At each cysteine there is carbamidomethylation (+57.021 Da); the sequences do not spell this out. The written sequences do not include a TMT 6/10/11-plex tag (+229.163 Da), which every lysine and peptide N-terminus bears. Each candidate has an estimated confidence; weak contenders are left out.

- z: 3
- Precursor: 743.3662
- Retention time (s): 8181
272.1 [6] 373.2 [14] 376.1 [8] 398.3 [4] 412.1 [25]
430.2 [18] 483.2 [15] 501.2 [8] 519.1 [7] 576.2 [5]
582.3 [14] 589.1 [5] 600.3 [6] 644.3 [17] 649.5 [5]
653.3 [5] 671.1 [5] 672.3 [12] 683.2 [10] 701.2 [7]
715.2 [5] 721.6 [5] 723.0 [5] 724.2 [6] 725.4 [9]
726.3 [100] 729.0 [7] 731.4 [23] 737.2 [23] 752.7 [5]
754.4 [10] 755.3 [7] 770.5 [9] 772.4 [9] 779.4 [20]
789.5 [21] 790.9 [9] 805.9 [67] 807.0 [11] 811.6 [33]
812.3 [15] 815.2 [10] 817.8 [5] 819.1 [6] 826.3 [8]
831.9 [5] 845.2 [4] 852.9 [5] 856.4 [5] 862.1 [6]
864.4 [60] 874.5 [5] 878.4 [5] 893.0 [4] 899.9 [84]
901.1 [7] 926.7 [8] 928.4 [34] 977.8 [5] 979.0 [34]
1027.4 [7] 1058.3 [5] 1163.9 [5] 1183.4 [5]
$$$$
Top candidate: SMIDDTYQCLTAVAGTPR
Posterior probability: 99%
Mods: only the fixed ones | Chemical formula: C91[13C]4H155N24[15N]O32S2 | Bond coverage: 9 of 17 | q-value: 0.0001 | From protein: Neurochondrin (NCDN, Q9UBB6) | Observed mass: 2227.077 Da | Order not fixed by the main ion series: S1-Q8, P17-R18
Peak annotations: y2 (272.1); y3 (373.2); y4-H2O (412.1); y4 (430.2); y5-H2O (483.2); y5 (501.2); y6-H2O (582.3); y6 (600.3); y7-H2O (653.3); b9^2 (672.3); b10^2 (729.0); y8-H2O (754.4); b11-H2O^2 (770.5); y8 (772.4); b11^2 (779.4); b12-H2O^2 (805.9); b12^2 (815.2); b13^2 (864.4); b6-H2O (874.5); b14^2 (899.9); b15^2 (928.4); b16^2 (979.0); b8 (1183.4)

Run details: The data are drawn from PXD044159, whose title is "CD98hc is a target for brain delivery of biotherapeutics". Species of origin: Homo sapiens. Enzyme used for proteolysis: trypsin. Mass spectrometer Orbitrap Fusion, fragmentation CID. Fragments were measured at unit resolution, so match them within 0.5 m/z.